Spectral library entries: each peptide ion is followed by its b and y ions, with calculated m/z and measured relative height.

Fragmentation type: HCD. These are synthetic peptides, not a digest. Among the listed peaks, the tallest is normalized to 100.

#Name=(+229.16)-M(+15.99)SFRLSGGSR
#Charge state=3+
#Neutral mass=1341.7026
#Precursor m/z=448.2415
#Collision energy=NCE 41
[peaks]
  175.119 : 51 "y(1)"
  262.151 : 9 "y(2)"
  319.172 : 8 "y(3)"
  366.709 : 5 "y(7)²⁺"
  376.194 : 54 "y(4)"
  377.206 : 11 "b(1)"
  440.243 : 82 "y(8)²⁺"
  440.749 : 31 "b(5)²⁺"
  463.226 : 100 "y(5)"
  464.238 : 21 "b(2)"
  483.759 : 54 "y(9)²⁺"
  484.265 : 23 "b(6)²⁺"
  576.310 : 68 "y(6)"
  966.512 : 4 "y(9)"

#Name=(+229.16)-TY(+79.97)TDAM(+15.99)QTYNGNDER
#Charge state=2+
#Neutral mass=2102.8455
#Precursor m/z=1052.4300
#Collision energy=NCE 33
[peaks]
  175.119 : 24 "y(1)"
  304.162 : 100 "y(2)"
  331.218 : 12 "b(1)"
  419.188 : 4 "y(3)"
  533.231 : 6 "y(4)"
  574.248 : 7 "b(2)"
  590.253 : 14 "y(5)"
  675.295 : 5 "b(3)"
  704.296 : 9 "y(6)"
  790.322 : 61 "b(4)"
  861.359 : 12 "b(5)"
  867.359 : 13 "y(7)"
  968.407 : 7 "y(8)"
  1008.395 : 8 "b(6)"
  1096.465 : 11 "y(9)"
  1314.538 : 11 "y(11)"
  1514.607 : 4 "b(10)"

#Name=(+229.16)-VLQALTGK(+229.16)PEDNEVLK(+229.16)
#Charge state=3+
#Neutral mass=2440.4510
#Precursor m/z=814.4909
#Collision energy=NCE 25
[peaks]
  635.418 : 29 "b(8)²⁺"
  805.980 : 100 "b(11)²⁺"
  831.514 : 43 "y(5)"
  1172.636 : 14 "y(8)"

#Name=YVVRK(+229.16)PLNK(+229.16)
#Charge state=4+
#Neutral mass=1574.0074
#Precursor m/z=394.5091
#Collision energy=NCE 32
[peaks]
  263.139 : 3 "b(2)"
  292.527 : 2 "b(5)³⁺"
  350.731 : 2 "y(4)²⁺"
  376.276 : 18 "y(1)"
  405.276 : 5 "y(6)³⁺"
  438.299 : 100 "y(7)³⁺"
  471.322 : 83 "y(8)³⁺"
  490.319 : 15 "y(2)"
  529.360 : 8 "y(5)²⁺"
  543.355 : 5 "b(7)²⁺"
  603.403 : 4 "y(3)"
  700.456 : 6 "y(4)"

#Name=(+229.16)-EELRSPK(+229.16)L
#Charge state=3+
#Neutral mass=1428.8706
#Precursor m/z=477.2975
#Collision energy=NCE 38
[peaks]
  132.102 : 21 "y(1)"
  293.710 : 13 "y(3)²⁺"
  337.226 : 7 "y(4)²⁺"
  359.213 : 36 "b(1)"
  379.224 : 44 "b(4)²⁺"
  415.276 : 21 "y(5)²⁺"
  422.740 : 14 "b(5)²⁺"
  471.819 : 94 "y(6)²⁺"
  488.255 : 100 "b(2)"
  489.360 : 26 "y(2)"
  536.340 : 13 "y(7)²⁺"
  586.413 : 62 "y(3)"
  601.339 : 33 "b(3)"
  673.445 : 31 "y(4)"
  757.441 : 5 "b(4)"

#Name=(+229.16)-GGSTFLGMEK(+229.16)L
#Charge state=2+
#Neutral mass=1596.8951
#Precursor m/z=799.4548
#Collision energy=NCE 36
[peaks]
  287.192 : 28 "b(1)"
  344.213 : 16 "b(2)"
  431.245 : 34 "b(3)"
  489.360 : 80 "y(2)"
  532.293 : 59 "b(4)"
  618.402 : 30 "y(3)"
  679.361 : 98 "b(5)"
  733.908 : 51 "b(10)²⁺"
  749.443 : 21 "y(4)"
  792.445 : 69 "b(6)"
  806.464 : 100 "y(5)"
  849.467 : 68 "b(7)"
  919.548 : 53 "y(6)"
  980.507 : 40 "b(8)"
  1066.617 : 22 "y(7)"
  1109.550 : 50 "b(9)"
  1167.665 : 19 "y(8)"
  1254.697 : 10 "y(9)"
  1311.718 : 19 "y(10)"

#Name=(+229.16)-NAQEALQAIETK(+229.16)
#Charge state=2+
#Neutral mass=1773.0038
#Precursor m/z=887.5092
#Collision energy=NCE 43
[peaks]
  344.213 : 100 "b(1)"
  376.276 : 51 "y(1)"
  415.250 : 65 "b(2)"
  477.323 : 56 "y(2)"
  516.319 : 7 "y(7)²⁺"
  543.309 : 62 "b(3)"
  606.366 : 37 "y(3)"
  672.351 : 98 "b(4)"
  719.450 : 19 "y(4)"
  743.389 : 87 "b(5)"
  790.487 : 23 "y(5)"
  856.473 : 35 "b(6)"
  918.546 : 9 "y(6)"
  984.531 : 32 "b(7)"
  1031.630 : 6 "y(7)"
  1055.568 : 14 "b(8)"
  1102.667 : 4 "y(8)"
  1168.652 : 3 "b(9)"
  1231.710 : 2 "y(9)"
  1297.695 : 2 "b(10)"

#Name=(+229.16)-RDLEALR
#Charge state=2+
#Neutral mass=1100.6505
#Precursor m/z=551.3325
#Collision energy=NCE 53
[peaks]
  175.119 : 100 "y(1)"
  288.203 : 5 "y(2)"
  359.240 : 16 "y(3)"
  372.216 : 18 "b(4)²⁺"
  386.271 : 8 "b(1)"
  488.283 : 3 "y(4)"
  501.298 : 9 "b(2)"
  601.367 : 17 "y(5)"
  614.382 : 4 "b(3)"
  743.425 : 17 "b(4)"
  927.546 : 3 "b(6)"

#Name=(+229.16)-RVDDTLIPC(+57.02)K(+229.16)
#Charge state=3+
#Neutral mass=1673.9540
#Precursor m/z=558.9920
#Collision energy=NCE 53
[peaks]
  193.639 : 12 "b(1)²⁺"
  300.687 : 72 "b(3)²⁺"
  317.183 : 2 "y(3)²⁺"
  358.200 : 100 "b(4)²⁺"
  376.276 : 35 "y(1)"
  386.271 : 14 "b(1)"
  408.724 : 8 "b(5)²⁺"
  485.340 : 4 "b(2)"
  536.306 : 41 "y(2)"
  538.305 : 2 "y(7)²⁺"
  600.367 : 20 "b(3)"
  633.359 : 21 "y(3)"
  715.394 : 45 "b(4)"
  816.441 : 6 "b(5)"
  929.525 : 1 "b(6)"

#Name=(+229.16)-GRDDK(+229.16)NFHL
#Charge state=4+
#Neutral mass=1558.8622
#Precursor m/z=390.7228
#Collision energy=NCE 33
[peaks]
  132.102 : 16 "y(1)"
  222.150 : 3 "b(2)²⁺"
  269.161 : 12 "y(2)"
  279.664 : 10 "b(3)²⁺"
  287.192 : 2 "b(1)"
  337.177 : 29 "b(4)²⁺"
  344.206 : 8 "b(5)³⁺"
  382.221 : 100 "b(6)³⁺"
  416.229 : 11 "y(3)"
  425.233 : 3 "y(8)³⁺"
  431.243 : 77 "b(7)³⁺"
  444.269 : 2 "y(5)²⁺"
  476.930 : 36 "b(8)³⁺"
  501.782 : 1 "y(6)²⁺"
  515.806 : 1 "b(5)²⁺"
  572.827 : 9 "b(6)²⁺"
  646.362 : 7 "b(7)²⁺"
  673.347 : 2 "b(4)"

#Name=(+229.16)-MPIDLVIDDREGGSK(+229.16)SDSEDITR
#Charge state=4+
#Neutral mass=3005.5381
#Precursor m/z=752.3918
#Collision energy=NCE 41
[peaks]
  175.119 : 76 "y(1)"
  276.167 : 10 "y(2)"
  361.211 : 88 "b(1)"
  389.251 : 87 "y(3)"
  458.263 : 7 "b(2)"
  504.278 : 17 "y(4)"
  571.348 : 10 "b(3)"
  589.301 : 26 "y(14)³⁺"
  627.643 : 42 "y(15)³⁺"
  633.320 : 3 "y(5)"
  640.338 : 3 "y(9)²⁺"
  683.854 : 1 "y(10)²⁺"
  686.374 : 100 "b(4)"
  699.387 : 4 "b(10)²⁺"
  712.365 : 4 "y(11)²⁺"
  720.352 : 54 "y(6)"
  736.703 : 1 "y(18)³⁺"
  740.876 : 13 "y(12)²⁺"
  763.072 : 9 "b(17)³⁺"
  763.908 : 2 "b(11)²⁺"
  774.398 : 16 "y(19)³⁺"
  792.419 : 3 "b(12)²⁺"
  799.459 : 37 "b(5)"
  805.397 : 19 "y(13)²⁺"
  812.740 : 2 "y(20)³⁺"
  835.097 : 2 "b(19)³⁺"
  835.379 : 6 "y(7)"
  850.435 : 3 "y(21)³⁺"
  873.439 : 25 "b(20)³⁺"
  882.786 : 20 "y(22)³⁺"
  883.448 : 24 "y(14)²⁺"
  898.527 : 17 "b(6)"
  922.411 : 9 "y(8)"
  940.961 : 10 "y(15)²⁺"
  998.474 : 4 "y(16)²⁺"
  1011.611 : 3 "b(7)"
  1055.016 : 5 "y(17)²⁺"
  1104.551 : 5 "y(18)²⁺"
  1126.638 : 12 "b(8)"
  1161.093 : 4 "y(19)²⁺"
  1218.606 : 6 "y(20)²⁺"
  1241.665 : 4 "b(9)"
  1275.148 : 3 "y(21)²⁺"